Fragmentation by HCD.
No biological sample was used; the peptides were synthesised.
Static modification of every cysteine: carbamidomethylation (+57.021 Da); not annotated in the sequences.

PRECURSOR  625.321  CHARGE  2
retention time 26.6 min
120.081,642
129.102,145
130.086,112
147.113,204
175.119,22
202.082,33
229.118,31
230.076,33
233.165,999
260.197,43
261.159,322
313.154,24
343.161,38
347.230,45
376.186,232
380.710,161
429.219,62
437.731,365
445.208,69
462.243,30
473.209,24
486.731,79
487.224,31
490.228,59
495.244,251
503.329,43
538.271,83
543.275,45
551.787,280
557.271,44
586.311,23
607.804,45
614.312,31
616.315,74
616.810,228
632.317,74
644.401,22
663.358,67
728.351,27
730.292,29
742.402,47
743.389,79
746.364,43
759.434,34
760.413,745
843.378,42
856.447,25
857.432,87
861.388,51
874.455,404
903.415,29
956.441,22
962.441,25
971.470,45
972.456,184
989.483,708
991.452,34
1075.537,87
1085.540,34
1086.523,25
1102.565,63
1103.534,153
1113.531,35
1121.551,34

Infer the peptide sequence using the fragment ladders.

The precursor m/z of 625.321 at charge 2+ translates to a neutral mass of 1248.627 Da.

The y series is read from the C-terminus and starts from water plus a proton (19.018):
y1 147.113: +128.095 = K
y2 260.197: +113.084 = L/I
y3 347.230: +87.033 = S
y4 503.329: +156.099 = R
y5 663.358: +160.029 = C(+57.02)
y6 760.413: +97.055 = P
y7 874.455: +114.042 = N
y8 989.483: +115.028 = D
y9 1102.565: +113.082 = L/I
MH+ - last y ion: 147.07 = F

b series, N-terminal residue first, counted from a proton (1.007):
b2 261.159: +260.152 = a mass that would fit F + L/I
b3 376.186: +115.027 = D
b4 490.228: +114.042 = N
b(n) 903.415: +413.187 = a stretch that the mass alone does not identify
b(n) 1103.534: +200.119 = a mass that would fit L/I + S, or T + V
Spacing between the final b ion and MH+ minus water: 128.09 = K

The spectrum matches FLDNPCRSLK, whose calculated mass is 1248.628 Da. These steps cannot tell L from I.

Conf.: 0.99
Explained peaks: imm F = 120.081 | y1-H2O = 129.102 | y1-NH3 = 130.086 | y1 = 147.113 | internal-DN-CO = 202.082 | internal-LD = 229.118 | internal-DN = 230.076 | a2 = 233.165 | y2 = 260.197 | b2 = 261.159 | internal-LDN = 343.161 | y3 = 347.230 | b3 = 376.186 | y6++ = 380.710 | y7-NH3++ = 429.219 | y7++ = 437.731 | b4 = 490.228 | y8++ = 495.244 | y4 = 503.329 | y9-NH3++ = 543.275 | y9++ = 551.787 | prec-H2O++ = 616.315 | prec-NH3++ = 616.810 | y5 = 663.358 | b6-NH3 = 730.292 | y6-H2O = 742.402 | y6-NH3 = 743.389 | y6 = 760.413 | y7-H2O = 856.447 | y7-NH3 = 857.432 | y7 = 874.455 | b7 = 903.415 | y8-H2O = 971.470 | y8-NH3 = 972.456 | y8 = 989.483 | a9 = 1075.537 | y9 = 1102.565 | b9 = 1103.534